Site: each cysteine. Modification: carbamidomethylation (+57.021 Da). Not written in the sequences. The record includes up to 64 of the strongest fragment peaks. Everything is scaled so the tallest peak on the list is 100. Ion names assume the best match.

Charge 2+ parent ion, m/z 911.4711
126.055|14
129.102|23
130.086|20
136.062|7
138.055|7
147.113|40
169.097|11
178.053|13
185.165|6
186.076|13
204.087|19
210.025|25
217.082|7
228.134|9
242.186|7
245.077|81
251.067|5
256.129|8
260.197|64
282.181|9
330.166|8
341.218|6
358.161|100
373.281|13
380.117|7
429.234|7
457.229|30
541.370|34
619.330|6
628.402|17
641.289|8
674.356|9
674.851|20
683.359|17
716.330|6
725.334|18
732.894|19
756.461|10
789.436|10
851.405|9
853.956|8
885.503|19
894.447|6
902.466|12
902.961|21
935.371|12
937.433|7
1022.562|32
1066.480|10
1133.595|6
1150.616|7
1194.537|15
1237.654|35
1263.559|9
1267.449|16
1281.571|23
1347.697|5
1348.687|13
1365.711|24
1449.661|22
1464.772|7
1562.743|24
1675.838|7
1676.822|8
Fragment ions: 147.113 y1, 260.197 y2, 373.281 y3, 541.370 y5, 628.402 y6, 756.461 y7, 885.503 y8, 1022.562 y9, 1150.616 y10, 1237.654 y11, 619.330 y11 2+, 1365.711 y12, 683.359 y12 2+, 1464.772 y13, 732.894 y13 2+, 789.436 y14 2+, 853.956 y15 2+, 245.077 b2, 358.161 b3, 457.229 b4, 937.433 b8, 1066.480 b9, 1194.537 b10, 1281.571 b11, 641.289 b11 2+, 1449.661 b13, 725.334 b13 2+, 1562.743 b14, 1675.838 b15, 129.102 y1-H2O, 130.086 y1-NH3, 242.186 y2-H2O, 1133.595 y10-NH3, 1347.697 y12-H2O, 1348.687 y12-NH3, 674.356 y12-H2O 2+, 674.851 y12-NH3 2+, 1263.559 b11-H2O, 716.330 b13-H2O 2+, 217.082 a2, 330.166 a3, 429.234 a4, 902.466 precursor-H2O 2+, 902.961 precursor-NH3 2+, 169.097 internal PA, 228.134 internal VQ, 256.129 internal SPA, 282.181 internal PAI, 341.218 internal LVQ
Ranking:
#1 DELVQSQHEQSPAIIK [0.99]
Calculated mass: 1820.9268 Da
Bond coverage: 14 of 15
Protein match: Spectrin alpha chain (PLOB_00023024, A0ABN8NM60)
Residues: 1988-2003
Taxon: Porites lobata
Precursor neutral mass: 1820.928 Da
Order not shown by the fragments: P12-A13

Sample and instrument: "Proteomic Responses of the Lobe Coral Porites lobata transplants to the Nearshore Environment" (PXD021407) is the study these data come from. The sample analysed here came from Porites lobata. Coral host S9 fraction in 6 M urea, centrifuged to remove zooxanthellae; reduced, alkylated, trypsin-digested; nanoLC C18 (5-35% acetonitrile, 90 min) on Q Exactive, top-20 DDA, triplicate injections, QC every 5th injection. The sample: material: coral fragment; extract: host S9 post-mitochondrial protein fraction, tryptic digest. Proteolytic enzyme: trypsin. Tandem mass spectra were obtained on Q Exactive by means of HCD fragmentation.